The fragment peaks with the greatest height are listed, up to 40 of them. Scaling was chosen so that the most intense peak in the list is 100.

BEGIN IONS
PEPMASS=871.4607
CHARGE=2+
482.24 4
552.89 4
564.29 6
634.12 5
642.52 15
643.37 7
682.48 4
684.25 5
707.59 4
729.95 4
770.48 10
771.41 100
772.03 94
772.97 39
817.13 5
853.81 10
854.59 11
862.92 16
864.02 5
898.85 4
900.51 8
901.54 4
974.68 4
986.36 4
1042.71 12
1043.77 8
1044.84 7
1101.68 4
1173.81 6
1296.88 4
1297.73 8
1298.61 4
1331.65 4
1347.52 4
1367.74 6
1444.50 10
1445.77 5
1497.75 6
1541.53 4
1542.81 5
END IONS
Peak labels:
642.52 → y6
770.48 → y7
1042.71 → y10
1173.81 → y11
1444.50 → y14
771.41 → y15^2+
482.24 → b5
1296.88 → b13
1367.74 → b14
682.48 → b7-18
643.37 → y6 isotope
1043.77 → y10 isotope
Possible peptides: {"VTPPSSMGSQKPVAEVK": "99%"}
Modified residues: none
Formula: C75H128N20O25S
Mass error: -0.7 ppm
Matched intensity: 40%
Cleavages seen: 9 of 16
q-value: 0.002
Source protein: Probable helicase senataxin (Setx, A2AKX3)
Position in protein: 1618-1634
Protein's organism: Mus musculus
Neutral mass: 1740.907 Da
Residues the ladder does not order: V1-T2, P4-S5, G8-Q10, P12-V13, E15-K17

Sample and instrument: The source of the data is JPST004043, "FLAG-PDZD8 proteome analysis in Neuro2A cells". This sample is of Mus musculus origin. Sample conditions: strain: Neuro2A; material: anti-FLAG immunoprecipitate from whole cell extract; extract: anti-FLAG affinity purification, SDS-PAGE. Digestion: trypsin. Tandem mass spectra were obtained on LTQ Orbitrap. Low-resolution MS/MS; allow 0.5 m/z on fragment masses.